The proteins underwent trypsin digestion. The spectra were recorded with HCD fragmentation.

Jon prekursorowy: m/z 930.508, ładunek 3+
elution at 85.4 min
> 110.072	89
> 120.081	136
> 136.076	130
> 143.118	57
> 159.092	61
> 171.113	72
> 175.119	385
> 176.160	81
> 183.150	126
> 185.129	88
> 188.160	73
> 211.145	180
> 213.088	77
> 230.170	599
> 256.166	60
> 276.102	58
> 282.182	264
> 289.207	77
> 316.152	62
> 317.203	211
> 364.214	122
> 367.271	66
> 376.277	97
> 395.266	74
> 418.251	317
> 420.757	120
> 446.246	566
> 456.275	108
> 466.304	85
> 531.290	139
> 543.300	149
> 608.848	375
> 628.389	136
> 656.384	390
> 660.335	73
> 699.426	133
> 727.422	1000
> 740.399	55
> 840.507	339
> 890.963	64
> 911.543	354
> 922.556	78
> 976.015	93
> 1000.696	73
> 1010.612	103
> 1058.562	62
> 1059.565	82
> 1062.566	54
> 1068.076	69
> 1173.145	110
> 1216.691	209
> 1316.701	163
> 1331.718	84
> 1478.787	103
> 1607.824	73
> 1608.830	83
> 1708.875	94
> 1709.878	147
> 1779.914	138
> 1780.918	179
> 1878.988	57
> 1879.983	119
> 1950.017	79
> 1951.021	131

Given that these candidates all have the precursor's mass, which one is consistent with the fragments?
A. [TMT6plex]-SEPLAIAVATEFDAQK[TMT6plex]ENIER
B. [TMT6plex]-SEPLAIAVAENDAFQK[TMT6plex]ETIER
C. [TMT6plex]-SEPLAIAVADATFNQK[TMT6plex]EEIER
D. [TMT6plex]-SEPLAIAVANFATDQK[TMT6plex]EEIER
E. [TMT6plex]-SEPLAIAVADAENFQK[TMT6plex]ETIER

Answer: A ([TMT6plex]-SEPLAIAVATEFDAQK[TMT6plex]ENIER). Number of matched b and y ions: 20 for A, 13 for B, 13 for C, 13 for D and 13 for E.

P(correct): 99%
Peak annotations: 727.422 is b5; 230.170 is tag ion; 446.246 is b2; 656.384 is b4; 175.119 is y1; 608.848 is y8++; 911.543 is b7; 840.507 is b6; 418.251 is a2; 282.182 is PLA internal; 317.203 is b1; 1216.691 is y8; 211.145 is PL internal; 1780.918 is y13 isotope; 543.300 is b3; 1709.878 is y12 isotope; 531.290 is y4; 1779.914 is y13; 628.389 is a4; 120.081 is imm(F); 699.426 is a5; 1951.021 is y15 isotope; 183.150 is PL-CO internal; 1879.983 is y14 isotope; 1010.612 is b8; 1478.787 is y10; 1708.875 is y12; 185.129 is LA internal; 466.304 is PLAIA internal; 1331.718 is y9; 1608.830 is y11 isotope; 1950.017 is y15; 289.207 is a1; 395.266 is PLAI internal; 660.335 is y5; 1607.824 is y11; 171.113 is AV internal; 1058.562 is y17-H2O++; 256.166 is AIA internal; 143.118 is AV-CO internal; 1878.988 is y14